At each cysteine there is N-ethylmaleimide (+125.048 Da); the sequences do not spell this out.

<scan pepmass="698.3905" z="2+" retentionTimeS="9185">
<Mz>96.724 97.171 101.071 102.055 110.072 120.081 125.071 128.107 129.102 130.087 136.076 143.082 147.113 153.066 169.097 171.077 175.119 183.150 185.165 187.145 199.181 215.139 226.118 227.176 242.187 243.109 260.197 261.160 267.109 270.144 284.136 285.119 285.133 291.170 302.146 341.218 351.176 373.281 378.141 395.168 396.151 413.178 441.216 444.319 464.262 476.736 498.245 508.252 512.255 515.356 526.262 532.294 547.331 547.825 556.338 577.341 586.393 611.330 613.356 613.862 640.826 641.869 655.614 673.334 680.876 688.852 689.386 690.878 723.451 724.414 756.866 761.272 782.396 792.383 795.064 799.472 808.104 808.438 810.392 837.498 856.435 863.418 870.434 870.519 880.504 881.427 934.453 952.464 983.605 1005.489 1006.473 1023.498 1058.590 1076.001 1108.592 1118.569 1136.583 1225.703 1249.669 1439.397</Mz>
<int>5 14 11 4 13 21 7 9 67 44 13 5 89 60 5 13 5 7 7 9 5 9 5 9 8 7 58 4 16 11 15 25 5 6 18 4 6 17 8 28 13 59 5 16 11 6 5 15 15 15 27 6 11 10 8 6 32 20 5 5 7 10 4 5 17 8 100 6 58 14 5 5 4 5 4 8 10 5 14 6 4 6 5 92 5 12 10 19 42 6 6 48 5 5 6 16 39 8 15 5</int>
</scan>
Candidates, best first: no peptide assigned

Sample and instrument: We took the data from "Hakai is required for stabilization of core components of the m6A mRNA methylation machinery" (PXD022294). The material is from Drosophila melanogaster. Sample conditions: strain: S2R+; material: cells; genotype: control knockdown (lacZ dsRNA). The sample was digested using trypsin. Mass spectrometer Q Exactive Plus, fragmentation HCD.